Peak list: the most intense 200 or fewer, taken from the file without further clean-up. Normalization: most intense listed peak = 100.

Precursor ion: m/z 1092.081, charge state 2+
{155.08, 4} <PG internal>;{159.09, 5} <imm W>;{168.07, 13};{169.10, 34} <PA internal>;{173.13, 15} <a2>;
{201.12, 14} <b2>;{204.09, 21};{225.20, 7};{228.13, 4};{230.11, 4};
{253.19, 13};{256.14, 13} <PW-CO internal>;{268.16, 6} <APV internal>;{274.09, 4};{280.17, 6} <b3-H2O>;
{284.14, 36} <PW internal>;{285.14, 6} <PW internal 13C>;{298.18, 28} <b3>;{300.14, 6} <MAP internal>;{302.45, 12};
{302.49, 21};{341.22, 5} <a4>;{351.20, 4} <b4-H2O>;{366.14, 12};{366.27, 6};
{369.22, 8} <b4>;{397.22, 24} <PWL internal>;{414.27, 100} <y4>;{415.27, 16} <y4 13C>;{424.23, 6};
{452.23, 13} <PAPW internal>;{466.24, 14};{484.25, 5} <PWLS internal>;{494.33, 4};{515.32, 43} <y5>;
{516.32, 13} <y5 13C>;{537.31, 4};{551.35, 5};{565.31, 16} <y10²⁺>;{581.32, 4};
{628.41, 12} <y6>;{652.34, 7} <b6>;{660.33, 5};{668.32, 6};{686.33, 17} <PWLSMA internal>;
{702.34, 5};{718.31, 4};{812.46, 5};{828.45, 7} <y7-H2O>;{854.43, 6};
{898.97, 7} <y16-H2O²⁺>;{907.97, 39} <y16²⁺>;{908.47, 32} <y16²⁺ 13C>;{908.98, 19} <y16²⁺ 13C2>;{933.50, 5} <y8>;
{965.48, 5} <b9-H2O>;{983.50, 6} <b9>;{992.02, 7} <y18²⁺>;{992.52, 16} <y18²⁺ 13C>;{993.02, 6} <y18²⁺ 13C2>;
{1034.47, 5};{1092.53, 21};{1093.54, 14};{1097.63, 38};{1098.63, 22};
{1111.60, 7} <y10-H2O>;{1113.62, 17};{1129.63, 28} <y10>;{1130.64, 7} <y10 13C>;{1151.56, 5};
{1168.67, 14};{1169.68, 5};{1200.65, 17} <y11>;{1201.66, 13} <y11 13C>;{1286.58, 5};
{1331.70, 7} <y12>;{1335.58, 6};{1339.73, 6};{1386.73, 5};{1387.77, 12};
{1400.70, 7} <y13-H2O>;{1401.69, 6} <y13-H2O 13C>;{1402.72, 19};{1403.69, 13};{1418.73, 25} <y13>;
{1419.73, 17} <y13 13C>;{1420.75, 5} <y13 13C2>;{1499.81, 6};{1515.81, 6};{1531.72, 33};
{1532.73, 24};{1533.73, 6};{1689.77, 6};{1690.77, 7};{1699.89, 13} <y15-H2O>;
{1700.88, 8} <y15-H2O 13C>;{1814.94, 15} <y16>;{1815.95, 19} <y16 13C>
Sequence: SLPAPWLSMAPVSW[Dioxidation]ITPGLK, probability 0.85
Modifications: dioxidation on W14; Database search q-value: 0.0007; From protein: Alpha-1B-glycoprotein (A1BG, P04217); Order not fixed by the main ion series: S1-L2, P5-W6, P11-V12, S13-W14, P17-K20

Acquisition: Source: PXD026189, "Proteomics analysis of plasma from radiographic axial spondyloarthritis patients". The sample is from Homo sapiens. Digestion: trypsin. Instrument used: Q Exactive HF.